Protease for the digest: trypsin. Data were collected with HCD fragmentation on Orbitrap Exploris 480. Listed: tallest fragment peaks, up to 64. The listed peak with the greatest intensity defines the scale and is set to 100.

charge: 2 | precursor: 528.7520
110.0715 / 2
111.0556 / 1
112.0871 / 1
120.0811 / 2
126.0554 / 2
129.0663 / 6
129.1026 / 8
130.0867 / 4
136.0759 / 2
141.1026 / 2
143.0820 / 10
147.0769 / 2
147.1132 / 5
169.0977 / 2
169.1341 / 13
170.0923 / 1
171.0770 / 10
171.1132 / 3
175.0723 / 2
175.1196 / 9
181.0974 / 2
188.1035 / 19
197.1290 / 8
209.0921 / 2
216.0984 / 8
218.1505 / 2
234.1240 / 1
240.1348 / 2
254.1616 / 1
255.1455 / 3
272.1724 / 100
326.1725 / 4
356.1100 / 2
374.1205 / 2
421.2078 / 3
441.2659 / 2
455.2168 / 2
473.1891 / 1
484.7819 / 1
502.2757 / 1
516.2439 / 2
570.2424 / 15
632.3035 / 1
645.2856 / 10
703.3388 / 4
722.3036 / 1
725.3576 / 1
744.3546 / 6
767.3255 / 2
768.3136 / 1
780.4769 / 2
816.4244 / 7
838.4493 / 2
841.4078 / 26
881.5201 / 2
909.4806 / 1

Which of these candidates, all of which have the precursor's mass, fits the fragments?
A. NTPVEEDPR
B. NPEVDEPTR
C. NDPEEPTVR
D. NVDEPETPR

A - NTPVEEDPR. For the b and y ions, the match counts are 8 for A, 1 for B, 1 for C and 2 for D.

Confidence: 0.99
What each peak is: y1 +R 175.1196; y2 +P 272.1724; y4 +ED 516.2439; y5 +E 645.2856; y6 +V 744.3546; y7 +P 841.4078; y7^2 421.2078; b2 +NT 216.0984; y2-18 254.1616; y2-17 255.1455; b7-18 767.3255; b7-17 768.3136; a2 188.1035; internal PV-28 169.1341; internal PV 197.1290; internal PVE 326.1725; internal EED-18 356.1100; internal EED 374.1205; internal PVEE 455.2168; internal VEED 473.1891; internal PVEED 570.2424; imm(R-17) 112.0871